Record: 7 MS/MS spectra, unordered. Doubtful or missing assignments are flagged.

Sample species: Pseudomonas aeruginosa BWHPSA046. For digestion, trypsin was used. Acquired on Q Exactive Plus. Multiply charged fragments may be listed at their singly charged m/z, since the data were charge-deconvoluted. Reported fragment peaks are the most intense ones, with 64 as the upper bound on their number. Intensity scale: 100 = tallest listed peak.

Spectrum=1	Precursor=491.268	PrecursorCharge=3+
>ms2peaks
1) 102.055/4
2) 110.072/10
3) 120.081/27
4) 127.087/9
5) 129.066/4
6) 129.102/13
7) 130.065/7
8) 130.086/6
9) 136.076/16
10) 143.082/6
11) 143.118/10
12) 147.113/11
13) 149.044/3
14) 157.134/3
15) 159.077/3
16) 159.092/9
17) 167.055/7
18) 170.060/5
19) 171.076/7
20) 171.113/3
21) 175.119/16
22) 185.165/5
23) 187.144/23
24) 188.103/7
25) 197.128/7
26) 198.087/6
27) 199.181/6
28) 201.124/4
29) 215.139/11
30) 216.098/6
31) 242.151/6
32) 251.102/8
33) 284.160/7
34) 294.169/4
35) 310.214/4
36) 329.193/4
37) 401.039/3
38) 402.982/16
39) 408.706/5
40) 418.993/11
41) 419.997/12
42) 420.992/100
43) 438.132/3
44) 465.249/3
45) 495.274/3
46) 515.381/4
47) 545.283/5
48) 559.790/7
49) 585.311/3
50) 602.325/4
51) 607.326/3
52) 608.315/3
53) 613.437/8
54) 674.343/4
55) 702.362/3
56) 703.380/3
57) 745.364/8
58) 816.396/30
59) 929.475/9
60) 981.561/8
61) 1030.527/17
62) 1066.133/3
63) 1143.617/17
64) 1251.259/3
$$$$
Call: NTILTLAAEH(+57.02)GFK (prob. 70%) / other (prob. 30%)
Ions assigned: [(102.055, "imm. E"), (110.072, "imm. H"), (120.081, "imm. F"), (129.102, "y1-H2O"), (130.086, "y1-NH3"), (147.113, "y1"), (188.103, "a2"), (198.087, "b2-H2O"), (216.098, "b2"), (408.706, "y7 2+"), (465.249, "y8 2+"), (545.283, "y4"), (745.364, "y6"), (816.396, "y7"), (929.475, "y8"), (1030.527, "y9"), (1143.617, "y10")]

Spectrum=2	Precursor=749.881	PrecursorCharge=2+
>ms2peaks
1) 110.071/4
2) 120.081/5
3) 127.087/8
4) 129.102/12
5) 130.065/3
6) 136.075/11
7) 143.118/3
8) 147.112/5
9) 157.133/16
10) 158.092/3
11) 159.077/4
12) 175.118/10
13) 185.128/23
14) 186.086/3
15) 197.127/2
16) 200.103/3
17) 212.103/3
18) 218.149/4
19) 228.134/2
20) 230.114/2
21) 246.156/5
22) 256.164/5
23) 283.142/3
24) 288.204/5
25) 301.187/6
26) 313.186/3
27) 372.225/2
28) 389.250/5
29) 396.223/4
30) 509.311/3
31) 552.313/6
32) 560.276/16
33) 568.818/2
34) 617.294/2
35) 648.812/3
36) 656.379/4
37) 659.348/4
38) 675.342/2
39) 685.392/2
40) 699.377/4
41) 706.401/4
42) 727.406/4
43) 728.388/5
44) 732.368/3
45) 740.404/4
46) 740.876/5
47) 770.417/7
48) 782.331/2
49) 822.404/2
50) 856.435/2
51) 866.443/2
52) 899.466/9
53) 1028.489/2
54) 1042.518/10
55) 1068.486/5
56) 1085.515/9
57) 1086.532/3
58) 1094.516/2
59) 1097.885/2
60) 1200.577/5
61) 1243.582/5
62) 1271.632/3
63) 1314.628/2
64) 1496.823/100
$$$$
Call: LAAGTGEEAFYK(+43.01)AK (prob. 90%)
Ions assigned: [(120.081, "imm. F"), (129.102, "y1-H2O"), (136.075, "imm. Y"), (147.112, "y1"), (157.133, "a2"), (185.128, "b2"), (200.103, "int(AAG)"), (212.103, "int(AGT-H2O)"), (218.149, "y2"), (230.114, "int(AGT)"), (256.164, "b3"), (313.186, "b4"), (372.225, "y3-NH3"), (389.250, "y3"), (396.223, "b5-H2O"), (552.313, "y4"), (648.812, "y12-H2O 2+"), (699.377, "y5"), (740.876, "parent-H2O 2+"), (770.417, "y6"), (899.466, "y7"), (1085.515, "y9"), (1243.582, "y11"), (1314.628, "y12")]

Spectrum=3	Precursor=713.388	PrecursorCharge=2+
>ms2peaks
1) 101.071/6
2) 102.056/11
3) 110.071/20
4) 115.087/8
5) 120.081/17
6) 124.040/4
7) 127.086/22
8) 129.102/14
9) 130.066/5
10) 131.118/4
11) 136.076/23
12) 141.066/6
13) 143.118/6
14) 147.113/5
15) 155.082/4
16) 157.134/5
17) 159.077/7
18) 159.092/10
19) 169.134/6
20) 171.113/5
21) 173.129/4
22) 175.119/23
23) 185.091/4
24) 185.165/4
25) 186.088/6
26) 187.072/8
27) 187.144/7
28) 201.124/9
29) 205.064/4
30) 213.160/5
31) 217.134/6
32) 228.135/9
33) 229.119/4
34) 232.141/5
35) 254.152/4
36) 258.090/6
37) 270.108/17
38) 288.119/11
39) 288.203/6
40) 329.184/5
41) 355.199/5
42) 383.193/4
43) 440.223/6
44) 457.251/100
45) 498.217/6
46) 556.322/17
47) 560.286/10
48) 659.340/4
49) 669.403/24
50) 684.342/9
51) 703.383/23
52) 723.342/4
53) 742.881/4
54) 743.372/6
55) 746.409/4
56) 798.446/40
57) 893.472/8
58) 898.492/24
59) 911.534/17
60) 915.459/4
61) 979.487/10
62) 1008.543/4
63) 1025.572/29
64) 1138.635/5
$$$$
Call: no peptide assigned

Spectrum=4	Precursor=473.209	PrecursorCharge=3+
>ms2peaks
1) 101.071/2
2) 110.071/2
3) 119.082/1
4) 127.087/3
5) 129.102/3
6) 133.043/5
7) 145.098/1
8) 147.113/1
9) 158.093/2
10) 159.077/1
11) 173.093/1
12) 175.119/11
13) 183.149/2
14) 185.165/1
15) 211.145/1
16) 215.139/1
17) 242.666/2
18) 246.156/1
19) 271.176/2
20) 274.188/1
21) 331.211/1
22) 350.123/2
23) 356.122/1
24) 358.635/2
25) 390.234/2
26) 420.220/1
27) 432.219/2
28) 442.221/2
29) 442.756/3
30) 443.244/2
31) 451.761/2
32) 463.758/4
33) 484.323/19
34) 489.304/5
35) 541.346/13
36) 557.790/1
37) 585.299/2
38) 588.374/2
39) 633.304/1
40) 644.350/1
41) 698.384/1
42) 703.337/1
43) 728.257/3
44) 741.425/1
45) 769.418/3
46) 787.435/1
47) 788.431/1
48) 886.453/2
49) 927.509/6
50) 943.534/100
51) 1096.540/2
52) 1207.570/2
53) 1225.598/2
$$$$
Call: GGGH(+57.02)C(+57.02)M(+15.99)TC(+57.02)PIVR (prob. 25%) / (+57.02)-GGGHC(+57.02)M(+15.99)TC(+57.02)PIVR (prob. 10%) / other (prob. 65%)
The site of the modification is ambiguous.
Ions assigned (first sequence): [(110.071, "imm. H"), (133.043, "imm. C(cam)"), (158.093, "y1-NH3"), (175.119, "y1"), (242.666, "y4 2+"), (274.188, "y2"), (484.323, "y4"), (644.350, "y5")]

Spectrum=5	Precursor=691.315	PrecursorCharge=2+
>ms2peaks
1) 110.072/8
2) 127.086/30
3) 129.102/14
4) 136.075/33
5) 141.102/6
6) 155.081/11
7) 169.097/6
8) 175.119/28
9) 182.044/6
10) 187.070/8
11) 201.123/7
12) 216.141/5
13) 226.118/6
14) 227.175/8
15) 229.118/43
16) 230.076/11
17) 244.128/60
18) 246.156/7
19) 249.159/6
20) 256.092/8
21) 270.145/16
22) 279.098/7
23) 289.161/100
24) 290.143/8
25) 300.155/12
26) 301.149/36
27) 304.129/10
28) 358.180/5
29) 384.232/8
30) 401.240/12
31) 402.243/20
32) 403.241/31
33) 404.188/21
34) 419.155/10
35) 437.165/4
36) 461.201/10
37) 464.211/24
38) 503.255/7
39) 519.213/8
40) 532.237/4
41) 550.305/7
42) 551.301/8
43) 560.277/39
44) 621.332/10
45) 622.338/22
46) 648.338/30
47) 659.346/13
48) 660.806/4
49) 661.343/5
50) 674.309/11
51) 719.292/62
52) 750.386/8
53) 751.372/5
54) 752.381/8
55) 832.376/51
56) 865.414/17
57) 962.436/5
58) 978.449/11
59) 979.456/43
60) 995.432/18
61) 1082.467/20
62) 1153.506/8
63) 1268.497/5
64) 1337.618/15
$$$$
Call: LDASYIAEDN(+0.98)NR (prob. 85%) / LDASYIAEDNN(+0.98)R (prob. 10%)
The site of the modification is ambiguous.
Ions assigned (first sequence): [(136.075, "imm. Y"), (175.119, "y1"), (201.123, "a2"), (229.118, "b2"), (289.161, "y2"), (300.155, "b3"), (404.188, "y3"), (437.165, "int(DASY)"), (519.213, "y4"), (532.237, "b5-H2O"), (719.292, "y6"), (832.376, "y7"), (995.432, "y8"), (1082.467, "y9"), (1153.506, "y10")]

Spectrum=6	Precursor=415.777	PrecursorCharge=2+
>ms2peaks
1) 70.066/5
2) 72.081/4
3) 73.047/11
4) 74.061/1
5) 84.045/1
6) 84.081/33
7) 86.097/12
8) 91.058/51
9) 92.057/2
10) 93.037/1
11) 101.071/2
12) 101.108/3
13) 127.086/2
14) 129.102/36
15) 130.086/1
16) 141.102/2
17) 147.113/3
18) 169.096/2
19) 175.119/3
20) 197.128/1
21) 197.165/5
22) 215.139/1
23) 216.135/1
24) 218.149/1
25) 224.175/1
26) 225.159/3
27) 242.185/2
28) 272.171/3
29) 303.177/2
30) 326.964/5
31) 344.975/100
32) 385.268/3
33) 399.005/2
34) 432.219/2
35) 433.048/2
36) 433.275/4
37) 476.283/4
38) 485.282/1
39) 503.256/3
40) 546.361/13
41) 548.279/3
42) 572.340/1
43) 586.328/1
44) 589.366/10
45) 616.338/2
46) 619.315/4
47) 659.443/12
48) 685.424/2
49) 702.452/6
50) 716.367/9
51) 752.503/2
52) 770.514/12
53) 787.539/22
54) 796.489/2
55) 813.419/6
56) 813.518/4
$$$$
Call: KLISK(+43.01)AK (prob. 40%) / other (prob. 60%)
Ions assigned: [(84.081, "imm. K-NH3"), (86.097, "imm. L/I"), (101.108, "a1"), (129.102, "y1-H2O"), (130.086, "y1-NH3"), (147.113, "y1"), (218.149, "y2"), (224.175, "b2-H2O"), (225.159, "b2-NH3"), (242.185, "b2"), (476.283, "y4"), (572.340, "y5-NH3"), (589.366, "y5"), (685.424, "y6-NH3"), (702.452, "y6")]

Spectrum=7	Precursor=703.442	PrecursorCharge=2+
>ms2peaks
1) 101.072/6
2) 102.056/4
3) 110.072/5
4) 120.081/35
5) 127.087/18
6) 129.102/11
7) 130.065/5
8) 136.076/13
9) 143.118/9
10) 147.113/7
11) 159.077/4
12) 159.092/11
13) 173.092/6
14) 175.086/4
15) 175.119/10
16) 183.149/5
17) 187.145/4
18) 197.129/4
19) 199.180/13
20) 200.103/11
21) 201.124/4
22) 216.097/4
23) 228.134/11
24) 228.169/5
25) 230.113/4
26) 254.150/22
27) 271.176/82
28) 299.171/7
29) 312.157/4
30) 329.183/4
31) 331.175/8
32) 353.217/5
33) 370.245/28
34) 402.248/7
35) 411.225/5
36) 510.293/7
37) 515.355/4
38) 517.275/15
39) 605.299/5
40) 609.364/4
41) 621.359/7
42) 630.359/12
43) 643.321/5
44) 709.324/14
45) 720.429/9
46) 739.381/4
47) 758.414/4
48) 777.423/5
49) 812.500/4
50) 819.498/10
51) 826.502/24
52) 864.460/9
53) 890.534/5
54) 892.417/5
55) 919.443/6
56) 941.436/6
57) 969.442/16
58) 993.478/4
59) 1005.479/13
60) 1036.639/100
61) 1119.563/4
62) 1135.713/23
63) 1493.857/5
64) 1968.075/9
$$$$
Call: VK(+43.01)VPLPVDVVVAK (prob. 40%) / other (prob. 60%)
Ions assigned: [(129.102, "y1-H2O"), (147.113, "y1"), (197.129, "int(VP)"), (201.124, "y2-NH3"), (254.150, "b2-NH3"), (271.176, "b2"), (312.157, "int(PVD)"), (353.217, "b3-NH3"), (370.245, "b3"), (411.225, "int(PVDV)"), (510.293, "int(PVDVV)"), (515.355, "y5"), (609.364, "int(PVDVVV)"), (621.359, "int(PLPVDV)"), (826.502, "y8"), (1036.639, "y10"), (1135.713, "y11")]